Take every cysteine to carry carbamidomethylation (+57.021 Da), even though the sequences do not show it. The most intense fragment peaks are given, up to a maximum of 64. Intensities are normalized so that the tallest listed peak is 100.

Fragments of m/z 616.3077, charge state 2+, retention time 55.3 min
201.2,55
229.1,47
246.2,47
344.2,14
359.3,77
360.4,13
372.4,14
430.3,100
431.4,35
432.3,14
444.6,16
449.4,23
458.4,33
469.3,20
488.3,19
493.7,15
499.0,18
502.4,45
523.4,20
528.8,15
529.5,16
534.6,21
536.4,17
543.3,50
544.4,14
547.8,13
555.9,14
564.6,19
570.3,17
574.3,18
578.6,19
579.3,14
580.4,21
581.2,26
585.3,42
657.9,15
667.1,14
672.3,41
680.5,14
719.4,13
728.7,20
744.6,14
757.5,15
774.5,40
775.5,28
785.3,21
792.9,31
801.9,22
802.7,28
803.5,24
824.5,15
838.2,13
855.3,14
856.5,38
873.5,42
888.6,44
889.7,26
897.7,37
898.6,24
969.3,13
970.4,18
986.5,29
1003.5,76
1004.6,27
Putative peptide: DIDNCALALAR 99%
Molecular formula: C50H86N16O18S; Precursor mass error: -1.5 ppm; Bonds covered: 7 of 10; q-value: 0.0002; Precursor neutral mass: 1230.601 Da
Ions assigned: 246.2 = y2, 359.3 = y3, 430.3 = y4, 543.3 = y5, 774.5 = y7, 888.6 = y8, 1003.5 = y9, 502.4 = y9++, 229.1 = b2, 344.2 = b3, 458.4 = b4, 873.5 = b8, 986.5 = b9, 757.5 = y7-NH3, 785.3 = b7-NH3, 855.3 = b8-H2O, 201.2 = a2, 360.4 = y3 M+1, 431.4 = y4 M+1, 544.4 = y5 M+1, 889.7 = y8 M+1, 1004.6 = y9 M+1

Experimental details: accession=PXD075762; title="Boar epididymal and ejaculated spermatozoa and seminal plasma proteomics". Derived from Sus scrofa domesticus. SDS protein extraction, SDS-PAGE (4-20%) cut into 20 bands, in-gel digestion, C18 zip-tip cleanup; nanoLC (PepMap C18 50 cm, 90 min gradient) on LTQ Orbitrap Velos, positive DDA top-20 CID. The sample: strain: Pietrain; material: ejaculated spermatozoa; health: mature fertile; fraction: gel band 3; extract: SDS extraction, SDS-PAGE in-gel tryptic digest. enzyme=trypsin. For these measurements the instrument was LTQ Orbitrap Velos and fragmentation was done by CID. Fragment masses are of low resolution, good to about 0.5 m/z.